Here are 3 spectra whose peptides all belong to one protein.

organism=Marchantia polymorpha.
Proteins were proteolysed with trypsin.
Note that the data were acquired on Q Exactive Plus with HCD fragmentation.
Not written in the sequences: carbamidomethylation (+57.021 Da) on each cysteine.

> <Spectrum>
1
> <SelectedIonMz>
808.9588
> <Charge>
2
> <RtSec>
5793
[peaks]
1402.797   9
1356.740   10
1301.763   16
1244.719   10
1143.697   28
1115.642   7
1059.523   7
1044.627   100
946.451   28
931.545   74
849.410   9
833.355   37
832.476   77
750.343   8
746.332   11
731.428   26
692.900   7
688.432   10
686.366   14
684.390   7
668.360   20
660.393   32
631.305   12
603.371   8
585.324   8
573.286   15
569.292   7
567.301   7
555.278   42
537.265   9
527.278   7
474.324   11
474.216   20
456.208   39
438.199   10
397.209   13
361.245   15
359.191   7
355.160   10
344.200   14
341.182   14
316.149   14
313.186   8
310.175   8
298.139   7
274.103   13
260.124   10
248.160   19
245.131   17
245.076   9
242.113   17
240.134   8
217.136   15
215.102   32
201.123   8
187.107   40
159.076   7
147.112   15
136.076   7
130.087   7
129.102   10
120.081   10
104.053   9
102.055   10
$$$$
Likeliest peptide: DVTGTVLVTAGELLTK
Estimated probability: 99%
Annotated peaks:
1044.627  y10
832.476  y8
931.545  y9
555.278  b6-18
187.107  a2
456.208  b5-18
660.393  y6
215.102  b2
1143.697  y11
731.428  y7
474.216  b5
668.360  b7-18
248.160  y2
242.113  int TGT-18
1301.763  y13
573.286  b6
147.112  y1
361.245  y3
316.149  b3
686.366  b7
474.324  y4
102.055  E immonium
355.160  b4-18
129.102  y1-18
260.124  int TGT
201.123  int VT
603.371  y5
692.900  y14-18(2+)
359.191  int VTGT
130.087  y1-17
159.076  int TG
298.139  b3-18

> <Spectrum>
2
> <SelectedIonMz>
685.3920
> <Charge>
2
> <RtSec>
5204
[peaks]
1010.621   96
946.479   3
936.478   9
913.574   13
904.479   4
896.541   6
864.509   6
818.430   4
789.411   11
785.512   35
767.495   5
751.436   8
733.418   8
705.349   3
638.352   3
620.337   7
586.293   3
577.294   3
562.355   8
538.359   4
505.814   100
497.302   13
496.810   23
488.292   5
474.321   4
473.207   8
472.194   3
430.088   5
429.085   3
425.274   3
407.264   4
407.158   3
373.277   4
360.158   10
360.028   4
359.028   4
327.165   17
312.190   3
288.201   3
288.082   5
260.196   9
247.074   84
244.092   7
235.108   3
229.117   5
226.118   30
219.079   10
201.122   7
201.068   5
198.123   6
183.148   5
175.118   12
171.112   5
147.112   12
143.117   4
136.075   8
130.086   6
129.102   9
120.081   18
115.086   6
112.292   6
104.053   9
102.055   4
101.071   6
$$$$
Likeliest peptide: MDIPQTPLTILK
Estimated probability: 98%
Annotated peaks:
505.814  y9(2+)
1010.621  y9
247.074  b2
785.512  y7
226.118  int PQ
496.810  y9-18(2+)
327.165  int PQT
913.574  y8
497.302  y9-17(2+)
147.112  y1
360.158  b3
219.079  a2
260.196  y2
129.102  y1-18
104.053  M immonium
562.355  y10(2+)
201.122  int DI-28
896.541  y8-17
198.123  int PQ-28
101.071  Q immonium
130.086  y1-17
229.117  int DI
767.495  y7-18
373.277  y3
538.359  int PLTIL
638.352  int PQTPLT
425.274  int PLTI
312.190  int TPL

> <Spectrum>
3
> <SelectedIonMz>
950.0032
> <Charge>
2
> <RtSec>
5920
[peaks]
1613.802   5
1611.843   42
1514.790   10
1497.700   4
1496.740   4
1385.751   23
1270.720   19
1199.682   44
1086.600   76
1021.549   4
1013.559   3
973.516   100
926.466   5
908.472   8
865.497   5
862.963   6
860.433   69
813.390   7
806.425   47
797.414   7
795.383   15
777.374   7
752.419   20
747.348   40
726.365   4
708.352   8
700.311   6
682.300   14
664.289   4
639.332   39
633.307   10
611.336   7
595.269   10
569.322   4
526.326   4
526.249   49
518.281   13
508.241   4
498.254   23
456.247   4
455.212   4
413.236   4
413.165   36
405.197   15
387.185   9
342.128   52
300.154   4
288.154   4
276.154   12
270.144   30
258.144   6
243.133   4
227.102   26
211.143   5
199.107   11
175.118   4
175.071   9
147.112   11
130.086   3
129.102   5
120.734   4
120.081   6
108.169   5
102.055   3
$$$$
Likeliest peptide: SSLPEDALIILNDIEEK
Estimated probability: 99%
Annotated peaks:
973.516  y8
1086.600  y9
860.433  y7
342.128  int PED
526.249  int PEDAL
806.425  y14(2+)
1199.682  y10
1611.843  y14
747.348  y6
639.332  int PEDALI
413.165  int PEDA
270.144  b3-18
227.102  int PE
1385.751  y12
1270.720  y11
795.383  b8-18
405.197  y3
682.300  b7-18
518.281  y4
276.154  y2
147.112  y1
199.107  int PE-28
633.307  y5
1514.790  y13
387.185  y3-18
175.071  b2
908.472  b9-18
813.390  b8
797.414  y14-18(2+)
862.963  y15(2+)
700.311  b7
258.144  y2-18
129.102  y1-18
211.143  int LP
1021.549  b10-18
300.154  int DAL
413.236  int DALI
243.133  int IE
455.212  int LPED
288.154  b3
456.247  int ILND
102.055  E immonium
130.086  y1-17

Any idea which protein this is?
Rhodanese domain-containing protein (AXG93_4295s1340, A0A176WAV0).

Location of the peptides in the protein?
DVTGTVLVTAGELLTK (638-653), SSLPEDALIILNDIEEK (660-676), MDIPQTPLTILK (868-879).

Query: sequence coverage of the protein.
The peptides cover 45 of the 1037 residues, i.e. 4%.